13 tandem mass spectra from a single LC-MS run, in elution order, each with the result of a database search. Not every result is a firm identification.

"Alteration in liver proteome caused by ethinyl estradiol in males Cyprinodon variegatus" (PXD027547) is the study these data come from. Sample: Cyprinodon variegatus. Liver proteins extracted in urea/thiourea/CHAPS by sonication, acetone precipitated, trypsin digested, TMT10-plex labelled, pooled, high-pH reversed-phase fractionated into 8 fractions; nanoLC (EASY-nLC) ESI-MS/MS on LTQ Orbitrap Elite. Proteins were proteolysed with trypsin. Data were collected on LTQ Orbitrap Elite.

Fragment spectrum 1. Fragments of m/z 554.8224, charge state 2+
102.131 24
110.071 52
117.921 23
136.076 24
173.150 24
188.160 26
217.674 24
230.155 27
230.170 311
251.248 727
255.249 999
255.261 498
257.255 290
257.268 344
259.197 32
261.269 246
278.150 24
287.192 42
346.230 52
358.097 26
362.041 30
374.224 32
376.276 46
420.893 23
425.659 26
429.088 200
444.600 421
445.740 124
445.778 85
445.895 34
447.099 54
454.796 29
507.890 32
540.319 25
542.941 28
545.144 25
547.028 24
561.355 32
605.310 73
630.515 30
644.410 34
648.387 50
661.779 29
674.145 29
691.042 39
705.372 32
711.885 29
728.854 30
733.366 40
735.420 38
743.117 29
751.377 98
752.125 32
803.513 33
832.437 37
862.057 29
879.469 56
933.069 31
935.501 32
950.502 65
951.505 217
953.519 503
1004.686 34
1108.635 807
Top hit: (tmt)-GSSSGQK(tmt)
Conf.: 75%
Close rivals: (tmt)-SGSGSAGK(tmt), probability 5%
Marked peaks (best match): 230.170 intact tag; 259.197 a1; 287.192 b1; 346.230 a2; 374.224 b2; 376.276 y1; 561.355 y3; 605.310 b5; 648.387 y4; 705.372 a6; 733.366 b6; 735.420 y5; 1108.635 precursor

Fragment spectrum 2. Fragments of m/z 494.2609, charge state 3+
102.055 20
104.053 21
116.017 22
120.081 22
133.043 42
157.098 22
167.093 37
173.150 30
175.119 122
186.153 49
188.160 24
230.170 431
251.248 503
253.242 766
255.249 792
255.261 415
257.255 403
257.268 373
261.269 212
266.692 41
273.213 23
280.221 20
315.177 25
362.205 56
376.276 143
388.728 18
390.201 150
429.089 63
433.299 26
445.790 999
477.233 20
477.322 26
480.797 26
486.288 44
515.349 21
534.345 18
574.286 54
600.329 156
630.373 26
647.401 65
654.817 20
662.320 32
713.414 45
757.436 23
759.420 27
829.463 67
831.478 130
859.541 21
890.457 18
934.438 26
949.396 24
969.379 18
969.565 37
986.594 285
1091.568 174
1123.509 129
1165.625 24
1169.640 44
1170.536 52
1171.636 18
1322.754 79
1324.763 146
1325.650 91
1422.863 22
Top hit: (tmt)-C(cam)PSMEDRK(tmt)
Conf.: 90%
Close rivals: n/a
Precursor mass error: +2.0 ppm
Marked peaks: 102.055 imm E; 104.053 imm M; 133.043 imm C(cam); 230.170 intact tag; 266.692 y2++; 362.205 a1; 376.276 y1; 388.728 y4++; 390.201 b1; 515.349 y2-NH3; 574.286 b3; 630.373 y3-NH3; 647.401 y3; 759.420 y4-NH3; 890.457 y5-NH3; 949.396 b6; 1091.568 y7

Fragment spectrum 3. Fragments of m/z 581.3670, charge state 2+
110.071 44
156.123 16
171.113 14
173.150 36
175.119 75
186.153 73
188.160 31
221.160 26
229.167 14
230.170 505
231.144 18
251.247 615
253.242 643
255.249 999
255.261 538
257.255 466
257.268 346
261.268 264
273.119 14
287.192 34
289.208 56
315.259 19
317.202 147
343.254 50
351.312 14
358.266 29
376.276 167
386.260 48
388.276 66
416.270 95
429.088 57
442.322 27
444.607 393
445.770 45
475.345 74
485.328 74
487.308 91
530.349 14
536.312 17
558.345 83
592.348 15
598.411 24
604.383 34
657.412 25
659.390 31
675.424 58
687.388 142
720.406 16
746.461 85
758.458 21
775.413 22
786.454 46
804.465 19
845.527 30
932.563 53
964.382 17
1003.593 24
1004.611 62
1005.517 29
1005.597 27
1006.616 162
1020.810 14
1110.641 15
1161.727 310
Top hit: (tmt)-SVAAEVK(tmt)
Conf.: 90%
Close rivals: n/a
Precursor mass error: +2.0 ppm
Marked peaks: 230.170 intact tag; 289.208 a1; 317.202 b1; 358.266 y1-H2O; 376.276 y1; 388.276 a2; 416.270 b2; 475.345 y2; 487.308 b3; 530.349 a4; 558.345 b4; 604.383 y3; 657.412 y4-H2O; 659.390 a5; 675.424 y4; 687.388 b5; 746.461 y5; 758.458 a6; 786.454 b6; 845.527 y6; 1161.727 precursor

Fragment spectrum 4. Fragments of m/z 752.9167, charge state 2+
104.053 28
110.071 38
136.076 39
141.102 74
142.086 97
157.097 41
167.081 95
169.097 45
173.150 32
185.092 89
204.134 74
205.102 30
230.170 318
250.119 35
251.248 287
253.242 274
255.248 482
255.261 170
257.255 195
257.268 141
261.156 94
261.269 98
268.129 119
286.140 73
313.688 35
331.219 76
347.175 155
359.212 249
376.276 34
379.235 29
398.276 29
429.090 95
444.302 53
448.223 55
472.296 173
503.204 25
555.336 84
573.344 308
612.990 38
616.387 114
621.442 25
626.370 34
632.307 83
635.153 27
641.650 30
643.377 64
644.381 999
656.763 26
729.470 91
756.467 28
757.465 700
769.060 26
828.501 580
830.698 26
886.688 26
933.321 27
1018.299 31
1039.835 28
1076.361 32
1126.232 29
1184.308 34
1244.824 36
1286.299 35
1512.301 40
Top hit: none found

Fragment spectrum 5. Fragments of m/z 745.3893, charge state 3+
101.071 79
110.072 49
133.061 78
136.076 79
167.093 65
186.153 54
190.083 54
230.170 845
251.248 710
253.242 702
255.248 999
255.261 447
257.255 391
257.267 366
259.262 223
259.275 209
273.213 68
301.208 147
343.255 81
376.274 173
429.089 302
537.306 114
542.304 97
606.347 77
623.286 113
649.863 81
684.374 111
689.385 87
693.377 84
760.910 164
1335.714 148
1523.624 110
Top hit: not identified

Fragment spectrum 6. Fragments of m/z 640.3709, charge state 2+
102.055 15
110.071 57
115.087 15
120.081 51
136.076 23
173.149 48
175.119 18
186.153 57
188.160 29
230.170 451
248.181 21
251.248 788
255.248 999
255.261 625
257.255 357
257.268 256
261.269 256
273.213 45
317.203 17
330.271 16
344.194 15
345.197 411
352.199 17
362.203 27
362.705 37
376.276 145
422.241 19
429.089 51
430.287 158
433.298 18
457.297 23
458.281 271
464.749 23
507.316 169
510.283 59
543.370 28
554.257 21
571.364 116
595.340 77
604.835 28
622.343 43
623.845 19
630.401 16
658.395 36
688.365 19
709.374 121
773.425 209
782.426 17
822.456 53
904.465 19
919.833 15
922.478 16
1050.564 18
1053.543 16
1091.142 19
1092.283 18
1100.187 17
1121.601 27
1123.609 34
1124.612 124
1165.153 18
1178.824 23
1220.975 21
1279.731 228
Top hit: (tmt)-DIISDMK(tmt)
Conf.: 90%
Close rivals: n/a
Precursor mass error: +1.0 ppm
Marked peaks: 230.170 intact tag; 317.203 a1; 345.197 b1; 376.276 y1; 430.287 a2; 458.281 b2; 507.316 y2; 543.370 a3; 571.364 b3; 622.343 y3; 630.401 a4; 658.395 b4; 709.374 y4; 773.425 b5; 822.456 y5; 904.465 b6; 1279.731 precursor

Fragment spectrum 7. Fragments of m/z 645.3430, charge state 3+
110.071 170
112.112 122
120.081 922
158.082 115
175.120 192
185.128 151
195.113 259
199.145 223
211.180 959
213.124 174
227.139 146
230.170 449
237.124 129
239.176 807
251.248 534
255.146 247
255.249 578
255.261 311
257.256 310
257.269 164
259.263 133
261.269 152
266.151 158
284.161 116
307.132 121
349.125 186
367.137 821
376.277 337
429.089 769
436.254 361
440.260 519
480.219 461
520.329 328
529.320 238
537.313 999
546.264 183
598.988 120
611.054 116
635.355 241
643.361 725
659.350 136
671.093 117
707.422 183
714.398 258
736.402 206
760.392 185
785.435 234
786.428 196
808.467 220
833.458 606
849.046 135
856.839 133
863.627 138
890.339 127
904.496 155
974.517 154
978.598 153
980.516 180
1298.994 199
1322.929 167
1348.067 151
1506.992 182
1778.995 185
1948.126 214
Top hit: (tmt)-EAVNAAFELTLAEGNR
Conf.: 90%
Close rivals: n/a
Precursor mass error: -1.9 ppm
Marked peaks: 120.081 imm F; 175.120 y1; 230.170 intact tag; 529.320 b3; 546.264 y5; 643.361 b4; 659.350 y6; 714.398 b5; 760.392 y7; 785.435 b6

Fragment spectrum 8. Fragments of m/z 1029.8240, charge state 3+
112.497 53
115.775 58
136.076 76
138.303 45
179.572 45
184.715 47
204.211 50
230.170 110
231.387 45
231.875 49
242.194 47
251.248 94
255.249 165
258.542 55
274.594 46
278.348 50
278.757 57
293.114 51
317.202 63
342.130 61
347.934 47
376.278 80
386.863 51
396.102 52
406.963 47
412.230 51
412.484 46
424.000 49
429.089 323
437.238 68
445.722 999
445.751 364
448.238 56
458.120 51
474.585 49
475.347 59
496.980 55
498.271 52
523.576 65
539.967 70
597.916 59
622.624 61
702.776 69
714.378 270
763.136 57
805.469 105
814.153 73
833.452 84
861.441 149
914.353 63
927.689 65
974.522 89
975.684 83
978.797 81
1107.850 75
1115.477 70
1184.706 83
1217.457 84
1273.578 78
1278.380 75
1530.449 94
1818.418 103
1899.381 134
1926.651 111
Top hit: (tmt)-SPWNFLPEDTYEQSDEDQDSVK(tmt)
Conf.: 90%
Close rivals: n/a
Precursor mass error: +3.3 ppm
Marked peaks: 136.076 imm Y; 230.170 intact tag; 317.202 b1; 376.278 y1; 475.347 y2; 714.378 b4; 805.469 y5; 833.452 a5; 861.441 b5; 974.522 b6

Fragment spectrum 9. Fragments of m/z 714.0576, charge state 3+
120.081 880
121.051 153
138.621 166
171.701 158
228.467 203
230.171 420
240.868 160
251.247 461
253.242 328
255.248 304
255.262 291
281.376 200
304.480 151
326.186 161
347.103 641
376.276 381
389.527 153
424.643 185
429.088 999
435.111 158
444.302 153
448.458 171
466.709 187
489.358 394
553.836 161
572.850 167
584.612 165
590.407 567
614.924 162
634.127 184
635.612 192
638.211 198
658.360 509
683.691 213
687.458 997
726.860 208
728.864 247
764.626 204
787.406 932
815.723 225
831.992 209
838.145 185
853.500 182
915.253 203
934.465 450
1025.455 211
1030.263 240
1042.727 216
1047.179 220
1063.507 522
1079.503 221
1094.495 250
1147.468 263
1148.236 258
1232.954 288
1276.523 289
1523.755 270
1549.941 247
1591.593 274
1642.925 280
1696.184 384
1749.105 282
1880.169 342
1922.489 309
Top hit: (tmt)-ELADEFEVGSFPTLK(tmt)
Conf.: 99%
Close rivals: n/a
Precursor mass error: +0.2 ppm
Marked peaks: 120.081 imm F; 230.171 intact tag; 376.276 y1; 444.302 a2; 489.358 y2; 590.407 y3; 658.360 b4; 687.458 y4; 787.406 b5; 934.465 b6; 1063.507 b7

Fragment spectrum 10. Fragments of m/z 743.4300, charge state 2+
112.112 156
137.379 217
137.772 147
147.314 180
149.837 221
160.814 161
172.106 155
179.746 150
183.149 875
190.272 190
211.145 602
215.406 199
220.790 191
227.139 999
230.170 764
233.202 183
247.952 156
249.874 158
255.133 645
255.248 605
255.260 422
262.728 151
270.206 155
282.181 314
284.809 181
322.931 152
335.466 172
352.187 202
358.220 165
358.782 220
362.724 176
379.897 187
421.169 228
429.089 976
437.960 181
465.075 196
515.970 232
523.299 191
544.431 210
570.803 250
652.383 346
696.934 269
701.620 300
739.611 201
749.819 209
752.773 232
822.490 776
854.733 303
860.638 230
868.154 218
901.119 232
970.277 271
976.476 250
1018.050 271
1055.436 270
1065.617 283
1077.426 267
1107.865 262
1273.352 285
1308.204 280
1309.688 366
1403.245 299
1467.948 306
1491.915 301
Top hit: no confident match

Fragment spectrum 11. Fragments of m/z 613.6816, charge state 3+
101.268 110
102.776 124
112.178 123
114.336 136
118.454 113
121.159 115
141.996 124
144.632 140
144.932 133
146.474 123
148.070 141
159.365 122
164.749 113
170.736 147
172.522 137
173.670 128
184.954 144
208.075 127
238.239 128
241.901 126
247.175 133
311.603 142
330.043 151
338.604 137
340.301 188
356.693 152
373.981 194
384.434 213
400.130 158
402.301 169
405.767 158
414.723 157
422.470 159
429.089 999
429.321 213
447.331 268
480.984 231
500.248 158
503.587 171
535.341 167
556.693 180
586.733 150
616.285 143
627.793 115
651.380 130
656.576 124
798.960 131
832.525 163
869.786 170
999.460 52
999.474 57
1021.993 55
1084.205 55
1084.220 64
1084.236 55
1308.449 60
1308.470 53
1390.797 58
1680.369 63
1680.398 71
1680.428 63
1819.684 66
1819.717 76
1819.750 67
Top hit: no peptide assigned

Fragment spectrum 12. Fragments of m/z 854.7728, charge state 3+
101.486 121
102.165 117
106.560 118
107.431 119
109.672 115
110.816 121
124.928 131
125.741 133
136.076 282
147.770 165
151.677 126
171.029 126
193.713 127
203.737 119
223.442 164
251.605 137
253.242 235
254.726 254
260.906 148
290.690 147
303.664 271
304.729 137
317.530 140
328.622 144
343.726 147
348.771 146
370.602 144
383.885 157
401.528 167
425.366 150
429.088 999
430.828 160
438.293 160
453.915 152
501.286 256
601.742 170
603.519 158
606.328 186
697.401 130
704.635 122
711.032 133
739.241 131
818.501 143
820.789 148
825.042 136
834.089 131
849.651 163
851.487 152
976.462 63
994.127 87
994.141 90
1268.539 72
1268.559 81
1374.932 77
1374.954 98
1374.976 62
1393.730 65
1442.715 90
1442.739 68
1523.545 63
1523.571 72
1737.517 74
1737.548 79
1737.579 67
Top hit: not identified

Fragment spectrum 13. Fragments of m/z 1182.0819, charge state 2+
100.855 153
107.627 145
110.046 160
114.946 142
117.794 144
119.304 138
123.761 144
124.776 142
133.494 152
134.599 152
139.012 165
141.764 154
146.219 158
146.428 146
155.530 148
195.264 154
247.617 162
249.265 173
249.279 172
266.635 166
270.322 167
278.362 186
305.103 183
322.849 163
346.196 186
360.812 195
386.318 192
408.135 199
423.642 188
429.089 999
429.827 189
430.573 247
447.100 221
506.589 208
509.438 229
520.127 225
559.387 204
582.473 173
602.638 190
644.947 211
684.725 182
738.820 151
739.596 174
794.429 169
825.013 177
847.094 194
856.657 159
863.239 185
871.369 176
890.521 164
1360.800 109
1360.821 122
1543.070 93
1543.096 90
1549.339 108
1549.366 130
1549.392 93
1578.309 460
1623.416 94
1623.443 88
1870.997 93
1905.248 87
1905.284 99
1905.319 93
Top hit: unidentified